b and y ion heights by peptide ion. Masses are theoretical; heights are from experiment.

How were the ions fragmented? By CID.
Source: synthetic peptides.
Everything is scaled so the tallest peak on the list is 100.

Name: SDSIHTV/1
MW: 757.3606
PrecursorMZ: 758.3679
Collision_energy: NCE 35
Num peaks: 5
356.193 35 y3
469.277 3 y4
540.241 76 b5
556.309 27 y5
641.289 100 b6

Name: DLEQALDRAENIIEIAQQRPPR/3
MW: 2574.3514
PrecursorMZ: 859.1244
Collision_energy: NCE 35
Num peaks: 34
358.161 4 b3
369.224 28 y3
471.238 4 b8 2+
483.286 48 y8 2+
547.807 4 y9 2+
557.257 12 b5
571.278 16 b10 2+
604.349 8 y10 2+
628.299 8 b11 2+
653.384 8 y5
660.891 12 y11 2+
670.341 12 b6
684.841 20 b12 2+
717.912 48 y12 2+
741.383 12 b13 2+
781.443 8 y6
782.434 16 y13 2+
785.368 12 b7
805.905 12 b14 2+
817.952 52 y14 2+
896.003 100 y15 2+
941.469 8 b8
965.564 8 y8
1010.058 8 y17 2+
1012.506 8 b9
1045.577 4 y18 2+
1094.607 8 y9
1104.074 96 b19 2+
1141.548 24 b10
1152.601 4 b20 2+
1255.591 16 b11
1368.675 16 b12
1481.759 8 b13
1610.802 16 b14

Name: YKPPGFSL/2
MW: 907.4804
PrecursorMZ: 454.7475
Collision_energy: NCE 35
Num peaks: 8
219.134 5 y2
292.166 41 b2
389.218 4 b3
520.277 2 y5
617.329 100 y6
690.361 6 b6
745.424 4 y7
777.393 6 b7

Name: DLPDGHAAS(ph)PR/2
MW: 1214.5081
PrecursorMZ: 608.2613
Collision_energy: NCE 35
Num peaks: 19
175.119 1 y1
229.118 2 b2
272.172 41 y2
388.166 4 y7 2+
439.170 5 y3
445.679 41 y8 2+
494.206 100 y9 2+
498.219 1 b5
510.207 3 y4
550.748 41 y10 2+
581.244 6 y5
635.278 3 b6
706.315 4 b7
718.303 2 y6
775.325 4 y7
777.353 4 b8
890.352 3 y8
944.351 1 b9
987.404 7 y9

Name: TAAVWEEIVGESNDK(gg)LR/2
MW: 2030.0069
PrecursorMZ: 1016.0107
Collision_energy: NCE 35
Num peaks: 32
343.198 1 b4
529.277 4 b5
530.341 12 y3
645.368 6 y4
658.320 5 b6
687.355 2 y11 2+
751.876 2 y12 2+
759.411 11 y5
787.362 8 b7
844.916 17 y13 2+
846.443 39 y6
872.413 4 b15 2+
894.450 6 y14 2+
900.446 20 b8
928.955 3 b16 2+
929.968 8 y15 2+
965.487 5 y16 2+
975.485 22 y7
999.515 20 b9
1032.507 100 y8
1056.536 4 b10
1131.575 41 y9
1185.579 7 b11
1244.659 13 y10
1272.611 3 b12
1373.702 11 y11
1501.681 2 b14
1502.745 10 y12
1688.824 6 y13
1743.818 2 b15
1856.902 3 b16
1858.929 1 y15

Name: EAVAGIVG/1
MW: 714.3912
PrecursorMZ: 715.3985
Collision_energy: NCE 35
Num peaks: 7
300.155 1 b3
371.193 3 b4
416.250 5 y5
428.214 4 b5
515.319 3 y6
541.298 89 b6
640.366 100 b7